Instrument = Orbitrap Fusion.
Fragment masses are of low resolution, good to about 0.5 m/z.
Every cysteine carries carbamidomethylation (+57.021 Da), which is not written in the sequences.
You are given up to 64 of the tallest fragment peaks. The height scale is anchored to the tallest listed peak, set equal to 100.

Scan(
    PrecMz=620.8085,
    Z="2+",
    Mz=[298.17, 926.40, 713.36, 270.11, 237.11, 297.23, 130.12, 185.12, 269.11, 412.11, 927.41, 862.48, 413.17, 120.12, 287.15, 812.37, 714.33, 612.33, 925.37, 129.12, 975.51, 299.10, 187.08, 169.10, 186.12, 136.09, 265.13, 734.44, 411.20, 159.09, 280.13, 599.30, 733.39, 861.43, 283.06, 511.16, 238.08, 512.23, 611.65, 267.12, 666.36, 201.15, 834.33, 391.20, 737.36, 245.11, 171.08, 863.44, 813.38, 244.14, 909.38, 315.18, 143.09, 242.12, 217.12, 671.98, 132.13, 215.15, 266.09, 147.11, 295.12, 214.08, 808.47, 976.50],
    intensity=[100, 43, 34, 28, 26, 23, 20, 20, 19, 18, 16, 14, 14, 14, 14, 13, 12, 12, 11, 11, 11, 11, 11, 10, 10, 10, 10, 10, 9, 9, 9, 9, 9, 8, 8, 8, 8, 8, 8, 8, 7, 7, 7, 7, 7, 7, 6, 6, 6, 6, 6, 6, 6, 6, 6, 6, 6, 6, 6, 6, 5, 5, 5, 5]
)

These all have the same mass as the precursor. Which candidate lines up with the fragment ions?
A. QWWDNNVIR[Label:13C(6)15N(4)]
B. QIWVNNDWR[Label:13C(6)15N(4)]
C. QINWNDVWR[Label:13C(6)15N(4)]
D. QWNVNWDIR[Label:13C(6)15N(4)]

Answer: D
Matched ions (b and y): 5 for A, 4 for B, 2 for C and 8 for D.

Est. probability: 0.99
Peak labels: imm. W (159.09), y1 (185.12), y2-18 (280.13), a2 (287.15), y2 (298.17), b2 (315.18), b3-18 (411.20), b3-17 (412.11), y3 (413.17), b4-17 (511.16), y4 (599.30), y5 (713.36), y5 iso1 (714.33), y6 (812.37), y6 iso1 (813.38), y7-17 (909.38), b7-18 (925.37), y7 (926.40), y7 iso1 (927.41)